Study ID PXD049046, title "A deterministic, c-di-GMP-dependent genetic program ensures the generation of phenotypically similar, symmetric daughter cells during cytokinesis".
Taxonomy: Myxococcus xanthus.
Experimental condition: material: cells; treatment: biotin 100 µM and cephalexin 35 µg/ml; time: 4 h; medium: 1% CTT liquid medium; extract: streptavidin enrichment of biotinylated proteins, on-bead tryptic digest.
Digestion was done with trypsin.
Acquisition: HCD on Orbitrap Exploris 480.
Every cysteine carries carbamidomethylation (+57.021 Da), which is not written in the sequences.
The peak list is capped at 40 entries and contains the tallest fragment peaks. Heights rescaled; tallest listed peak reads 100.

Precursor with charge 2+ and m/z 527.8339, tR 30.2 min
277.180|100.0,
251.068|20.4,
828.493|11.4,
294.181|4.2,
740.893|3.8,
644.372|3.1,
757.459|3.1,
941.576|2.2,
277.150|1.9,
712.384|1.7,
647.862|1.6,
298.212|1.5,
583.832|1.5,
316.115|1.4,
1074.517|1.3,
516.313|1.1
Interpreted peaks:
- y4, 516.313
- y5, 644.372
- y6, 757.459
- y7, 828.493
- y8, 941.576
- b3, 298.212
Peptide call: ILALQELVR - 90%
PTMs: none
Elemental formula: C48H87N13O13
Monoisotopic mass: 1053.6546 Da
Precursor error: -1.3 ppm
Matched intensity: 14%
Bonds covered: 5 of 8